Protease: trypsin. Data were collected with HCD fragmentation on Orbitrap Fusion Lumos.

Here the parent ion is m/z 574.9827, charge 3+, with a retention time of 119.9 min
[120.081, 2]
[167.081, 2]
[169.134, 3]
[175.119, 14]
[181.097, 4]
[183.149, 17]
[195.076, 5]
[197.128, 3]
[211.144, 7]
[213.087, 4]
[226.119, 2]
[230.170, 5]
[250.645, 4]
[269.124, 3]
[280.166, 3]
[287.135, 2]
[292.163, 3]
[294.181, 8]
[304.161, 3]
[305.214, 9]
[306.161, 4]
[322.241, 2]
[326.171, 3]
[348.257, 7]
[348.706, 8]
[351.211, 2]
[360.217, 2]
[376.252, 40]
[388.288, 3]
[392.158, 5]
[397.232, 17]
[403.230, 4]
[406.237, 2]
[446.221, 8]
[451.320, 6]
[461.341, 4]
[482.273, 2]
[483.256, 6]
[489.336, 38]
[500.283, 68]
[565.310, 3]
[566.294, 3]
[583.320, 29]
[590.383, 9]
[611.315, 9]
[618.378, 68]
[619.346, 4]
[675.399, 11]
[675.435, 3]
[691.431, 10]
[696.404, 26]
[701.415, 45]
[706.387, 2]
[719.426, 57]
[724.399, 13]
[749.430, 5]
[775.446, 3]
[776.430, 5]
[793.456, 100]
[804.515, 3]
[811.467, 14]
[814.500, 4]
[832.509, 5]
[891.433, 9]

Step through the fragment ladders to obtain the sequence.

The precursor, m/z 574.9827 with charge state 3+, has neutral mass 1721.926 Da.

Reading from the C-terminal end, the y series starts at water plus a proton (19.018):
y1 175.119: +156.101 = R
y2 304.161: +129.042 = E
y3 403.230: +99.069 = V
y4 500.283: +97.053 = P
y? 891.433: +391.150 = a gap that this step does not resolve
MH+ exceeds the last y ion by 831.50, corresponding to a gap that this step does not resolve

Series: b; read from: N-terminus; start: a proton (1.007):
b1 376.252: +375.245 = A with the terminal +304.21
b2 489.336: +113.084 = L/I
b3 618.378: +129.042 = E
b4 719.426: +101.048 = T
b5 832.509: +113.083 = L/I

These steps get as far as [+304.2071]-ALETL{391.150}PVER, leaving the gaps open. Any L could be I.

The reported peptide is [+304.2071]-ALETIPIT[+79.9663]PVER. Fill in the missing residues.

Gap 391.150 -> PIT[+79.9663] (391.151)
Peptide mass: 1721.929 Da (calculated).

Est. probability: 0.99
Ions assigned:
  175.119 y1
  304.161 y2
  403.230 y3
  500.283 y4
  250.645 y4++
  891.433 y7
  446.221 y7++
  376.252 b1
  489.336 b2
  618.378 b3
  719.426 b4
  832.509 b5
  287.135 y2-NH3
  482.273 y4-H2O
  483.256 y4-NH3
  583.320 y5-H3PO4
  292.163 y5-H3PO4++
  696.404 y6-H3PO4
  348.706 y6-H3PO4++
  793.456 y7-H3PO4
  397.232 y7-H3PO4++
  701.415 b4-H2O
  814.500 b5-H2O
  348.257 a1
  461.341 a2
  590.383 a3
  691.431 a4
  804.515 a5
  169.134 internal-PV-CO
  183.149 internal-IP-CO
  197.128 internal-PV
  211.144 internal-IP
  326.171 internal-PVE
  392.158 internal-PIT[+79.9663]
  305.214 intact tag